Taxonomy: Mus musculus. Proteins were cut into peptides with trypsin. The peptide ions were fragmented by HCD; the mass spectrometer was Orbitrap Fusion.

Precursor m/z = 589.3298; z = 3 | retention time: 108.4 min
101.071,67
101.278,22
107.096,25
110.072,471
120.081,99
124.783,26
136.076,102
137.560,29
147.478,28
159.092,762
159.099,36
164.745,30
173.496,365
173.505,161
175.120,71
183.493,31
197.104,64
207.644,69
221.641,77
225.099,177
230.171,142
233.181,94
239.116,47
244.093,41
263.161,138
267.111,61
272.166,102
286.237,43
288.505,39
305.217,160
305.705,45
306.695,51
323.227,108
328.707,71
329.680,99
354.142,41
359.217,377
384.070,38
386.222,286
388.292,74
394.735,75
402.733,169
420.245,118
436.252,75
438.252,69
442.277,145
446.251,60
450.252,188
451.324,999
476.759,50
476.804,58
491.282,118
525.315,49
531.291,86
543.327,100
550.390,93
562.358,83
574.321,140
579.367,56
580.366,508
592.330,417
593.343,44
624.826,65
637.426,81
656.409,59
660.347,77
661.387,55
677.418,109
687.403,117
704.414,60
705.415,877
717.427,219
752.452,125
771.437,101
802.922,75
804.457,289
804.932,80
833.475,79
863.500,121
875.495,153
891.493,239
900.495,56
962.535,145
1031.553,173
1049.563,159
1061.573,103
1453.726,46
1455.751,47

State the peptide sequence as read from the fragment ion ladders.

Taking the precursor at m/z 589.3298 with its charge of 3+, we get a neutral mass of 1764.968 Da.

From the C-terminus, the y series, with water plus one proton (19.018) as its origin:
y1 451.324: +432.306 = K(+304.21)
y2 580.366: +129.042 = E
y3 717.427: +137.061 = H
y4 804.457: +87.030 = S
y5 875.495: +71.038 = A
y6 1061.573: +186.078 = W
What remains between the final y ion and the whole peptide (MH+)? 704.40 = a gap (residues unknown)

b ladder (N-terminus first), start = proton (1.007):
b1 420.245: +419.238 = D with the terminal +304.21
b2 491.282: +71.037 = A
b3 592.330: +101.048 = T
b4 705.415: +113.085 = L/I
b5 891.493: +186.078 = W
b6 962.535: +71.042 = A
b7 1049.563: +87.028 = S
From the last b ion to the whole peptide (MH+ - H2O): 698.40 = a gap (residues unknown)

Matched to [TMTpro]-DATLWASHEK[TMTpro], 1764.966 Da calc. Caveat: nothing in these steps tells L from I.

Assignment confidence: 99%
Fragment annotation:
mz,ion
110.072,imm. H
159.092,imm. W
197.104,int SH-CO
225.099,int SH
239.116,int HE-CO
267.111,int HE
305.217,cleaved tag
354.142,int SHE
359.217,y3²⁺
402.733,y4²⁺
420.245,b1
438.252,y5²⁺
451.324,y1
491.282,b2
531.291,y6²⁺
562.358,y2-H2O
574.321,b3-H2O
580.366,y2
592.330,b3
677.418,a4
687.403,b4-H2O
705.415,b4
717.427,y3
804.457,y4
863.500,a5
875.495,y5
891.493,b5
962.535,b6
1031.553,b7-H2O
1049.563,b7
1061.573,y6